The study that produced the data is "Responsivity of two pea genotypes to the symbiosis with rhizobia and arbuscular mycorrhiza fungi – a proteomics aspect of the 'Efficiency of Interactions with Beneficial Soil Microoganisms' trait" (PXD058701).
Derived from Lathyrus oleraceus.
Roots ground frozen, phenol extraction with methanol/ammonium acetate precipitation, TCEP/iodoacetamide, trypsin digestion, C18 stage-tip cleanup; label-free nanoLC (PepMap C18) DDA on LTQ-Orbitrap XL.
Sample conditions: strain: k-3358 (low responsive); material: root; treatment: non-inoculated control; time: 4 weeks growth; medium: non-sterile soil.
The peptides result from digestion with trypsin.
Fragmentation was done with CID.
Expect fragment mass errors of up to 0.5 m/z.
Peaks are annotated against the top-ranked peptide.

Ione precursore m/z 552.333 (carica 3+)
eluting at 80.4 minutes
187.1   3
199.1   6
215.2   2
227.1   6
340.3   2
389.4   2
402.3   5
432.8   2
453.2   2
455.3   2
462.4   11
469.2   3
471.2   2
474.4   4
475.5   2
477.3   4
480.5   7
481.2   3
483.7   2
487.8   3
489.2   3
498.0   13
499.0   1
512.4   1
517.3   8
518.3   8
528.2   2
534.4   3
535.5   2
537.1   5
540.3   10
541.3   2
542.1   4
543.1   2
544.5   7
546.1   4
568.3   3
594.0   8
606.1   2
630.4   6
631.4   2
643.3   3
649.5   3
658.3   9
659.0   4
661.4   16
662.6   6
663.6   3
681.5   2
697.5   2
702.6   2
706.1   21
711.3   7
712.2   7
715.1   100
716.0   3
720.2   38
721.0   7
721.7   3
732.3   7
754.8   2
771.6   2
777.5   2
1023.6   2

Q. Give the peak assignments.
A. 199.1 is a(2), 227.1 is b(2), 462.4 is b(8)++, 469.2 is b(4), 487.8 is y(10)++, 489.2 is y(5), 498.0 is b(9)++, 540.3 is a(5), 544.5 is y(11)++, 568.3 is b(5), 594.0 is y(12)++, 643.3 is y(7)-H2O, 658.3 is y(13)++, 661.4 is y(7), 662.6 is y(7) 13C, 681.5 is b(6), 706.1 is y(14)-H2O++ or y(14)-NH3++, 715.1 is y(14)++, 732.3 is y(8), 771.6 is y(15)++

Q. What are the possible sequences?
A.
  LILEVINKADGTAAVK (confidence 90%)

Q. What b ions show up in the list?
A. b2, b4, b5, b6, b8 and b9.

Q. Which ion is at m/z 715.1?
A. Ion: y(14)++. m/z: 715.1. Corresponds to the last 14 residues (LEVINKADGTAAVK), charge 2+.